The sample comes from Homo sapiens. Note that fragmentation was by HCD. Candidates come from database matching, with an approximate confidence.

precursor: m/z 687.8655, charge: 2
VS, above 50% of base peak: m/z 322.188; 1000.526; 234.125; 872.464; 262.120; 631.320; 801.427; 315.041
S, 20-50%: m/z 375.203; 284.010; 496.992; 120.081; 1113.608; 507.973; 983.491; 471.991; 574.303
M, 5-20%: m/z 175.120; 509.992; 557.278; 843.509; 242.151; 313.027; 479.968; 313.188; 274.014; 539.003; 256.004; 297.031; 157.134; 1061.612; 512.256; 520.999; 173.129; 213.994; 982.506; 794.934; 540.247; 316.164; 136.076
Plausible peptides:
* NFIQALGPPDFR [very high, 99%]
Modifications: none | Monoisotopic mass: 1373.7092 Da | Error: +5.3 ppm | Explained intensity: 69% | Backbone bonds with an ion: 7 of 11 | Species: Homo sapiens | Measured neutral mass: 1373.716 Da | Order not fixed by the main ion series: N1-F2, L6-G7, P8-D10
Peak labels:
175.12	y1
322.19	y2
631.32	y5
801.43	y7
872.46	y8
1000.53	y9
1113.61	y10
262.12	b2
375.20	b3
574.30	b5
982.51	y9-H2O
983.49	y9-NH3
557.28	b5-NH3
234.13	a2
242.15	int IQ
313.19	int IQA
120.08	immonium F